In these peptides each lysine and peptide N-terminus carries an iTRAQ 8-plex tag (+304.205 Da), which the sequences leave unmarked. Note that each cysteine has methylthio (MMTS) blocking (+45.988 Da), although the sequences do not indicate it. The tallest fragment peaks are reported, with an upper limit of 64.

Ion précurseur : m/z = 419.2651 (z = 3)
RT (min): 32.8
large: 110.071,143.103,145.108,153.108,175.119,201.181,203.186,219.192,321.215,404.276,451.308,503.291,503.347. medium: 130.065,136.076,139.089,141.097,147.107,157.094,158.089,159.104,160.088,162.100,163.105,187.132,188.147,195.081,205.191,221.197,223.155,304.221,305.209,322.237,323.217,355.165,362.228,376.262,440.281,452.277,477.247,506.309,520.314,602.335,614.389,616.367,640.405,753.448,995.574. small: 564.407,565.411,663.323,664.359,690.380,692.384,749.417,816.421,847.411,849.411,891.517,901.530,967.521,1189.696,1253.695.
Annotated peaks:
y1 +R: 175.119
y4 +IQS: 503.291
y5 +I: 616.367
y6 +H: 753.448
b1 +V: 404.276
b2 +V: 503.347
b3 +H: 640.405
y1-NH3: 158.089
imm H: 110.071
cleaved tag: 305.209
Interpretation: VVHIIQSR
How sure: near certain
Mods: only the fixed ones
Elemental formula: C49[13C]7H98N17[15N]O14
Theoretical neutral mass: 1254.7715 Da
Intensity explained: 31%
Cleavages seen: 5 of 7
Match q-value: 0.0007
Stretches of unproven order: I5-S7

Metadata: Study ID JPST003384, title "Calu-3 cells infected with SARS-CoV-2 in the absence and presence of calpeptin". Sample organism: Homo sapiens. Sample details: strain: Calu-3; material: cells. The digestion used trypsin. Spectra were acquired on TripleTOF 5600.